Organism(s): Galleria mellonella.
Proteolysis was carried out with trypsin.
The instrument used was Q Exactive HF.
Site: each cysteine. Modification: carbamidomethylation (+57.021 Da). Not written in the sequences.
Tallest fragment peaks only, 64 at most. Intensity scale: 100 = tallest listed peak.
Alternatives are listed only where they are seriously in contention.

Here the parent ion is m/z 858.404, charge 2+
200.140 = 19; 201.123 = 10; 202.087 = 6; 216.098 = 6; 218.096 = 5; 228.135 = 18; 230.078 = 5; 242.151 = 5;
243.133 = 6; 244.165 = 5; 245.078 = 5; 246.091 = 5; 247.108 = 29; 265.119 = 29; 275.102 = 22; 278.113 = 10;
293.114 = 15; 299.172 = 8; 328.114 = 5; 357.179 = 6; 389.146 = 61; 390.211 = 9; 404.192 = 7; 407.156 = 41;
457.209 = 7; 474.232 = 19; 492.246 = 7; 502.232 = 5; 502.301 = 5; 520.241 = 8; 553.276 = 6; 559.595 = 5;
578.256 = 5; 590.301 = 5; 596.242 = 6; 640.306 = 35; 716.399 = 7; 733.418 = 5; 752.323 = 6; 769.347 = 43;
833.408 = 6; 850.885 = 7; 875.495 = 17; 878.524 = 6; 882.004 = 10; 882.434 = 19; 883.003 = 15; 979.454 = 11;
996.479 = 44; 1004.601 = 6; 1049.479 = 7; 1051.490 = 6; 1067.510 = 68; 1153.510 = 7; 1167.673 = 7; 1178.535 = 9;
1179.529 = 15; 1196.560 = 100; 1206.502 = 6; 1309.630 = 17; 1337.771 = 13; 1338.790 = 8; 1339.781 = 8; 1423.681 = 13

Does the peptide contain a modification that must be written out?
No modifications to list.

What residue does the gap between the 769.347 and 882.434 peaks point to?
The gap is 113.087, which matches leucine or isoleucine (L/I), residue mass 113.084.

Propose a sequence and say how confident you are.
EYNIEANIESYTNR
Estimated confidence: firm, 99%

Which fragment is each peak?
y(3) at 390.211; y(4) at 553.276; y(5) at 640.306; y(6) at 769.347; y(7) at 882.434; y(8) at 996.479; y(9) at 1067.510; y(10) at 1196.560; y(11) at 1309.630; y(12) at 1423.681; b(2) at 293.114; b(3) at 407.156; b(4) at 520.241; y(6)-NH3 at 752.323; y(8)-NH3 at 979.454; y(10)-H2O at 1178.535; y(10)-NH3 at 1179.529; b(2)-H2O at 275.102; b(3)-H2O at 389.146; b(4)-H2O at 502.232; a(2) at 265.119; a(4) at 492.246; internal NI-CO at 200.140; internal TN at 216.098; internal NI at 228.135; internal IE at 243.133; internal YN at 278.113; internal ANI at 299.172; internal NIE at 357.179